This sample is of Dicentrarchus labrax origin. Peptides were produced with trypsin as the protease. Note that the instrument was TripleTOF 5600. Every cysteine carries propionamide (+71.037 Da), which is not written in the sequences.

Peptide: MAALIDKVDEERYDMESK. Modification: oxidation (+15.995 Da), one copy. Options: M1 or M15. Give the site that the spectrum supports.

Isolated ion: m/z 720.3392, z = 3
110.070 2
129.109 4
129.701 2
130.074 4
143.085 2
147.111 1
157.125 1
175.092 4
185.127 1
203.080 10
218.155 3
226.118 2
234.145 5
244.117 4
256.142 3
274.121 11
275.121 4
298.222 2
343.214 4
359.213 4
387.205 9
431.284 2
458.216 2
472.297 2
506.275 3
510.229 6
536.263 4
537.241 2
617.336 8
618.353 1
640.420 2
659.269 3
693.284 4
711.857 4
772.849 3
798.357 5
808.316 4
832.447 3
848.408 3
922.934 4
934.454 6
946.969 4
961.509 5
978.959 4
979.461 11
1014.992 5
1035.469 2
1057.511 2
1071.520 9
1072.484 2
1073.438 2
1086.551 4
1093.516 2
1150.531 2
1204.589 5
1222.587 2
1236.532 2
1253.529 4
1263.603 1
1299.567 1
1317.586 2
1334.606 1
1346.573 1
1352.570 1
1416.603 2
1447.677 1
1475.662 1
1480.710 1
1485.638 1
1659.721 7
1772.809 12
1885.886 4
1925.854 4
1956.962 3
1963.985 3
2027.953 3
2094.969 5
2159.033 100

The ion evidence from b3 at 274.121, b4 at 387.205 and y14 at 1772.809 matches a modified M15 and not a modification on M1. Localized to M15: MAALIDKVDEERYDM[+15.9949]ESK.

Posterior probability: 99%
Identified fragments:
mz,ion
147.111,y1
175.092,a2
234.145,y2
274.121,b3
359.213,a4
387.205,b4
510.229,y4
537.241,y8^2+
659.269,y10^2+
772.849,y12^2+
934.454,y15-H2O^2+
946.969,y16-CH4SO^2+
978.959,y16^2+
1073.438,y8
1086.551,b10
1253.529,y10-CH4SO
1416.603,y11
1659.721,y13
1772.809,y14
1885.886,y15
1925.854,b16
2027.953,y17